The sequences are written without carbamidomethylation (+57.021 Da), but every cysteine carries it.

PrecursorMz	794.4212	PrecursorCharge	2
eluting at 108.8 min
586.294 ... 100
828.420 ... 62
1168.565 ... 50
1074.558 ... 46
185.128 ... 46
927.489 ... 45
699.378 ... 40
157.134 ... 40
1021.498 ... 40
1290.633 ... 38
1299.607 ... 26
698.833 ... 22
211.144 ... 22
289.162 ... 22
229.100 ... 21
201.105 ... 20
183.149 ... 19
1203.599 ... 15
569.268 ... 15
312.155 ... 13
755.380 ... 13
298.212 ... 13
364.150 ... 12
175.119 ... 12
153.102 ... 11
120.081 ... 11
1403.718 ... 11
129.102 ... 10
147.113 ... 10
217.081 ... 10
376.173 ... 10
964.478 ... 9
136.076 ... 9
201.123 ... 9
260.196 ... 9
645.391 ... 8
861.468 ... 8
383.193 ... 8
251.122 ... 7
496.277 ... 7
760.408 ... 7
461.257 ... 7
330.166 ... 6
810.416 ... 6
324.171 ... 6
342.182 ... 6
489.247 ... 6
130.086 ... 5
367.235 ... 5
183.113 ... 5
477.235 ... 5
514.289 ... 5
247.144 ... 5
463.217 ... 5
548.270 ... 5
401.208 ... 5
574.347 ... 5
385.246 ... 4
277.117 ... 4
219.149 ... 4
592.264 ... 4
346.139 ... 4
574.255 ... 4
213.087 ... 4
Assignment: AILSEFVEIPAENR
ID confidence: 50%
Next best: ALLSEFVEIPAENR [50%]
The sequence fits with Ile and with Leu.
Observed mass: 1586.828 Da
Matched peaks for the first candidate: 120.081: imm. F, 157.134: a2, 175.119: y1, 183.113: LS-H2O internal, 183.149: IP-CO internal, 185.128: b2, 201.123: LS internal, 211.144: IP internal, 217.081: SE internal, 219.149: FV-CO internal, 247.144: FV internal, 277.117: EF internal, 289.162: y2, 298.212: b3, 312.155: LSE-H2O internal, 330.166: LSE internal, 346.139: SEF-H2O internal, 364.150: SEF internal, 367.235: b4-H2O, 385.246: b4, 463.217: SEFV internal, 477.235: LSEF internal, 496.277: b5-H2O, 514.289: b5, 569.268: y5-NH3, 586.294: y5, 699.378: y6, 810.416: y7-H2O, 828.420: y7, 927.489: y8, 1074.558: y9, 1203.599: y10, 1290.633: y11, 1403.718: y12

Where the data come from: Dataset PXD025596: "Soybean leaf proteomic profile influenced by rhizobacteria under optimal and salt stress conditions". The analysed material came from Glycine max. Sample conditions: material: leaf; setting: growth chamber, vermiculite; time: 28 days after planting. Enzyme: trypsin. Note that the instrument was Q Exactive HF.